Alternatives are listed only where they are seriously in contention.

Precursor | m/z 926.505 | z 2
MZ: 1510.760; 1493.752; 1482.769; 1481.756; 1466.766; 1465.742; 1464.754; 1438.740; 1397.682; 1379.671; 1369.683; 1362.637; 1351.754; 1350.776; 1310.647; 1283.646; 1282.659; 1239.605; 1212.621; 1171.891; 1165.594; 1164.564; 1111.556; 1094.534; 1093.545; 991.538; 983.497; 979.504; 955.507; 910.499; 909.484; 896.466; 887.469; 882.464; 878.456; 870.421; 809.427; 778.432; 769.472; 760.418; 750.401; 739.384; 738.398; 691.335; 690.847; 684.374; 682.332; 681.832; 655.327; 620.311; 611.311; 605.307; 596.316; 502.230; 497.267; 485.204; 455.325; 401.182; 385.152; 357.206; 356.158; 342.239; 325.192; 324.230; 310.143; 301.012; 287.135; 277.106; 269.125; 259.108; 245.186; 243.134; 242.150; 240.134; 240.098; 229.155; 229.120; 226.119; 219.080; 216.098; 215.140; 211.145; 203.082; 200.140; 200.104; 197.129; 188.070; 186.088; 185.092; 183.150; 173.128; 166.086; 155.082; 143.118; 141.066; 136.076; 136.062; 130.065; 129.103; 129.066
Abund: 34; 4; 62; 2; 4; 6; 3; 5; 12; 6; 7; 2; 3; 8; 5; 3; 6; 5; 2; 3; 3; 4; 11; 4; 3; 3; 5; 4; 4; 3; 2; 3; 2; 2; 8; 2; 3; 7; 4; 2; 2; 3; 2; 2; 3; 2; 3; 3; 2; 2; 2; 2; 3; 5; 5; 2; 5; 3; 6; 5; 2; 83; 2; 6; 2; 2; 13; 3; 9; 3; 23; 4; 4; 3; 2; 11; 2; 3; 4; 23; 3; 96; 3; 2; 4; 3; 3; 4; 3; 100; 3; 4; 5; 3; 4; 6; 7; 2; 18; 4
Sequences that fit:
* TNANTPDRLQQASLPLL - 99%
Mods: none
Share of listed intensity explained: 44%
Backbone bonds with an ion: 12 of 16
From protein: Chymotrypsinogen A (P00766)
Protein positions: 147-163
Residues whose order the peaks leave open: T1-N2, P6-R8
Ion assignments:
245.186 y2
342.239 y3
455.325 y4
1350.776 y12
216.098 b2
287.135 b3
401.182 b4
502.230 b5
870.421 b8
983.497 b9
1111.556 b10
1239.605 b11
620.311 b11(2+)
1310.647 b12
1397.682 b13
1510.760 b14
324.230 y3-H2O
269.125 b3-H2O
485.204 b5-NH3
1093.545 b10-H2O
1094.534 b10-NH3
611.311 b11-H2O(2+)
1379.671 b13-H2O
1493.752 b14-NH3
1282.659 a12
1369.683 a13
1482.769 a14

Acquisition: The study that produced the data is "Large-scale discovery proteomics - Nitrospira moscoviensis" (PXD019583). In terms of species, the sample is from Nitrospira moscoviensis. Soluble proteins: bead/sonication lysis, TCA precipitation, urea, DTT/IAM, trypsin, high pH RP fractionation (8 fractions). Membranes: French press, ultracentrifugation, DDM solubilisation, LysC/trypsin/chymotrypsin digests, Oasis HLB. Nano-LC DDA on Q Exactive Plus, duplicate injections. Experimental condition: strain: M-1; genome: NZ_CP011801.1; material: cells; medium: NOB mineral salts medium with nitrite; setting: membrane bioreactor, steady state; extract: membrane protein fraction (DDM solubilised). Proteolysis was carried out with chymotrypsin.